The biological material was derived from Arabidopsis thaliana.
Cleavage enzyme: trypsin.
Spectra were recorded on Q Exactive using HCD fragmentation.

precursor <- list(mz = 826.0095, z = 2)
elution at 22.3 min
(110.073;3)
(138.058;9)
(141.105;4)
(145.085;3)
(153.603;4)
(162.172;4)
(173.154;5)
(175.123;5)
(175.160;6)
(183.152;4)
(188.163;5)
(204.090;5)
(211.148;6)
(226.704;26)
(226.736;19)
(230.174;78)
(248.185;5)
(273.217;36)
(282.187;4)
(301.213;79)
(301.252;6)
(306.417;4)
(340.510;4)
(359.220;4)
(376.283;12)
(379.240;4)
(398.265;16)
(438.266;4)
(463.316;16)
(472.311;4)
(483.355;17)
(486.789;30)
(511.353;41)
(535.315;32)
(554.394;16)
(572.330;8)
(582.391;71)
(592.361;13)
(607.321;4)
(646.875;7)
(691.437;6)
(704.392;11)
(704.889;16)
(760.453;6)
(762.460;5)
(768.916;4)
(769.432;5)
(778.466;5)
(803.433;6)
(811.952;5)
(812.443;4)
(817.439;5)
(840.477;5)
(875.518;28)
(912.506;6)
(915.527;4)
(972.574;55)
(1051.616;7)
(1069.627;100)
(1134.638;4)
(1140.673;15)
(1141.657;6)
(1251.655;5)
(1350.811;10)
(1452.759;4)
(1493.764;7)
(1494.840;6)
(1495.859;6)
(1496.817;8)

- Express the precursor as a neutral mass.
  Subtract 1.00728 from the m/z and multiply the result by 2: 1650.004 Da.

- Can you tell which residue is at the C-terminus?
  That is lysine (K).

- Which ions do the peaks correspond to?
  376.28 = y1 +K[TMT6plex], 463.32 = y2 +S, 592.36 = y3 +E, 691.44 = y4 +V, 778.47 = y5 +S, 875.52 = y6 +P, 438.27 = y6 2+, 972.57 = y7 +P, 486.79 = y7 2+, 1069.63 = y8 +P, 535.32 = y8 2+, 1140.67 = y9 +A, 1350.81 = y11 +PI, 301.21 = b1 +[TMT6plex]-A, 398.27 = b2 +P, 511.35 = b3 +I, 582.39 = b4 +A, 760.45 = y5-H2O, 1051.62 = y8-H2O, 273.22 = a1, 483.36 = a3, 554.39 = a4, 183.15 = internal-PI-CO, 211.15 = internal-PI, 282.19 = internal-PIA, 379.24 = internal-PIAP, 607.32 = internal-PPPSVE, 230.17 = cleaved tag

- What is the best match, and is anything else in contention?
  1. [TMT6plex]-APIAPPPSVESK[TMT6plex], 99%

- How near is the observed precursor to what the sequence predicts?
  The calculated m/z equals 825.9952; accordingly, the error equals +17.3 ppm.